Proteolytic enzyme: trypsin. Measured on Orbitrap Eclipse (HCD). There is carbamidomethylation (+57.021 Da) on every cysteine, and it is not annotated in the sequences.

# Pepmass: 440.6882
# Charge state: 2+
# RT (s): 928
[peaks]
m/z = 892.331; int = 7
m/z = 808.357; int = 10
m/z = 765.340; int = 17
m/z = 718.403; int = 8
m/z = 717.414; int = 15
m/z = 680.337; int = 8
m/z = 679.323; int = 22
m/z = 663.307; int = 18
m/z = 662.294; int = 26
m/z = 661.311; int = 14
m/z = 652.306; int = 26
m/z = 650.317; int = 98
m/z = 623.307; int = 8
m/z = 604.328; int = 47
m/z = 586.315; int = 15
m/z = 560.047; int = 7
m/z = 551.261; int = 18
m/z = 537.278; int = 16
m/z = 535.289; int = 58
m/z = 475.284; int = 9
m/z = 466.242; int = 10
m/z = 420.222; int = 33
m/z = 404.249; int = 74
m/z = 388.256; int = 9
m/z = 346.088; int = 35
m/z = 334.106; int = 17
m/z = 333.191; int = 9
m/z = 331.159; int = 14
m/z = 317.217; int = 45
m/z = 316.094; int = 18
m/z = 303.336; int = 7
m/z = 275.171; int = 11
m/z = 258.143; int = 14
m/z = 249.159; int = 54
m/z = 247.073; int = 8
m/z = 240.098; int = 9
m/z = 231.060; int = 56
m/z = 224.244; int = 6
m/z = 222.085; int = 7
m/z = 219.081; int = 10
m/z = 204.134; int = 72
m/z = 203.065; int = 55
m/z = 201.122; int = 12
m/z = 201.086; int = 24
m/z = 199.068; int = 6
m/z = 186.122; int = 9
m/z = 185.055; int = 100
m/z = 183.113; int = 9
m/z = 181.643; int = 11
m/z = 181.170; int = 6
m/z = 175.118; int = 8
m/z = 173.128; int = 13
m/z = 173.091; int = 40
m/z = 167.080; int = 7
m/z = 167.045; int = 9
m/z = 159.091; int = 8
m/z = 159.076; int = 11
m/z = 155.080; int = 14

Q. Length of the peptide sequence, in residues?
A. 8 residues.

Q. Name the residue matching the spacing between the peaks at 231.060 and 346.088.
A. The match is aspartate (D): gap 115.028, residue mass 115.027.

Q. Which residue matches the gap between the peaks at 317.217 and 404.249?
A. The gap amounts to 87.032; the matching residue is serine (S) at residue mass 87.032.

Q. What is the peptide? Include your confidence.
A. DDDMSLGK (prob. 99%)

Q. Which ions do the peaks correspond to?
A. y(2)-H2O = 186.122, a(2) = 203.065, y(2) = 204.134, b(2) = 231.060, internal-SLG = 258.143, internal-DMS-H2O = 316.094, y(3) = 317.217, internal-DMS = 334.106, b(3) = 346.088, y(4) = 404.249, y(5) = 535.289, y(6) = 650.317, y(7) = 765.340

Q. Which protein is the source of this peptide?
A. V-type proton ATPase subunit c'' (VMA16, P23968), residues 7 to 14.

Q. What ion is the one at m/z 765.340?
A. Peak at m/z 765.340, assigned y(7): the last 7 residues (DDMSLGK), charge 1+.

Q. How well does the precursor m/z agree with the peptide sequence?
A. Error in ppm: -2.9 (calculated m/z 440.6895).